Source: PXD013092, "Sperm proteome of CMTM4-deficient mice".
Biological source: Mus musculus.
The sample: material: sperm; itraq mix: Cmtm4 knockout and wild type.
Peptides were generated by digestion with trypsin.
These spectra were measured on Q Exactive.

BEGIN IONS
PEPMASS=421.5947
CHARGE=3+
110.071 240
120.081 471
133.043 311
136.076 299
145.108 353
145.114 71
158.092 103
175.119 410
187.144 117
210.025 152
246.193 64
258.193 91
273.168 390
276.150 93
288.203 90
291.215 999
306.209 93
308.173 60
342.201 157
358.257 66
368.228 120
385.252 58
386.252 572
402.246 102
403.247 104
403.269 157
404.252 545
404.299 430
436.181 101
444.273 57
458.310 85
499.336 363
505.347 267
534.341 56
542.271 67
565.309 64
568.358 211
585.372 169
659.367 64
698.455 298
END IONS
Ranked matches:
1. [iTRAQ4plex]-QIIC[Carbamidomethyl]VTLK[iTRAQ4plex] [0.99]
Mods: an iTRAQ 4-plex tag on the N-terminus, carbamidomethylation on C4 and an iTRAQ 4-plex tag on K8
Chemical formula: C51[13C]6H103N13[15N]2O14S
Theoretical neutral mass: 1261.7672 Da
Precursor mass error: -3.9 ppm
Matched intensity: 45%
Bonds covered: 7 of 7
Protein: Parkin coregulated gene protein homolog (Pacrg, Q9DAK2)
Location: 147-154
Protein's organism: Mus musculus
Order not shown by the fragments: none
Peak annotations:
133.04  imm C(cam)
145.11  intact tag
273.17  b1
291.22  y1
358.26  a2
386.25  b2
404.30  y2
499.34  b3
505.35  y3
659.37  b4